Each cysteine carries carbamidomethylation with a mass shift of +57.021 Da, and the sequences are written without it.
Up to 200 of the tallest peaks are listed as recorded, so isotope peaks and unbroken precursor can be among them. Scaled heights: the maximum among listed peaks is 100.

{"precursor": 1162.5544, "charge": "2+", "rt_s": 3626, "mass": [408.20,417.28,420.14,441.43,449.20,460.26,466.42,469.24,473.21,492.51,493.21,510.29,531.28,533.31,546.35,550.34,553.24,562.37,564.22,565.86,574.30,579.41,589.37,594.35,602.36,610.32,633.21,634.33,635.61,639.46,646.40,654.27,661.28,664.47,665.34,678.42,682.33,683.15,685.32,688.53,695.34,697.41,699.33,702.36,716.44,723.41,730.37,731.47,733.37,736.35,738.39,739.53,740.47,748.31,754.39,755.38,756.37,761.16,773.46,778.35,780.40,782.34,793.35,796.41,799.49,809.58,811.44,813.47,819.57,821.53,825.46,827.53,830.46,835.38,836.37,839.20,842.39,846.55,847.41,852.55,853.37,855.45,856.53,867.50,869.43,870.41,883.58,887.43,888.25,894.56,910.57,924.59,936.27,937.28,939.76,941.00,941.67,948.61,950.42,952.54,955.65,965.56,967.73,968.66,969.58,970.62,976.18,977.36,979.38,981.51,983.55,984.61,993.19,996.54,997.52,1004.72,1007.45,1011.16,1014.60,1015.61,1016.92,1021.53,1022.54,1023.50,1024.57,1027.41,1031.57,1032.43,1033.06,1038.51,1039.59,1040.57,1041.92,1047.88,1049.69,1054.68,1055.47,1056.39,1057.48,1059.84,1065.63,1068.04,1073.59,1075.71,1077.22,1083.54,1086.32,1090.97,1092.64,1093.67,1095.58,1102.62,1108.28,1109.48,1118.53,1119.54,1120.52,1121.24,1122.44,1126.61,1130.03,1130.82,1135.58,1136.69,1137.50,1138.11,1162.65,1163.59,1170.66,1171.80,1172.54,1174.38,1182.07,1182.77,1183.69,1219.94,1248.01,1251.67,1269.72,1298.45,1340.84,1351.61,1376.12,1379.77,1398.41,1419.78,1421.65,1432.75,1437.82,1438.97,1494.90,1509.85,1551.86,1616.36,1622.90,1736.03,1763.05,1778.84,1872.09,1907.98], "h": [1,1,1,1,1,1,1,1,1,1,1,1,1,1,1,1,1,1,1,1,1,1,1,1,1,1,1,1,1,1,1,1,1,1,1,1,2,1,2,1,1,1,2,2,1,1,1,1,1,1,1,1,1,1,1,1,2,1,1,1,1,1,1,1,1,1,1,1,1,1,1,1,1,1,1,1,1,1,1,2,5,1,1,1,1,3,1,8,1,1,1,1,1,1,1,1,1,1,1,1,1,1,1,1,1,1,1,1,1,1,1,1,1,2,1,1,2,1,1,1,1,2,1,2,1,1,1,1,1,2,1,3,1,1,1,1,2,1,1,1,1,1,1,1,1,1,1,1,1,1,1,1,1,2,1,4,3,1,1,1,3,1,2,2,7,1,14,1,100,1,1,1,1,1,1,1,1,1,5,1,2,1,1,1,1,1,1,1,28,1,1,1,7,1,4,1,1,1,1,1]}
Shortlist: unknown

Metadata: The study covers Mus musculus and Rattus norvegicus. Conditions of this sample: method: Orbitrap Elite, nanoLC-MS/MS, CID top-10, positive; genotype: wild type; treatment: affinity purification with anti-GluA1-4 antibody mix. Proteins were digested with trypsin. Peptides were fragmented with CID. The fragment scans are low resolution (about ±0.5 m/z).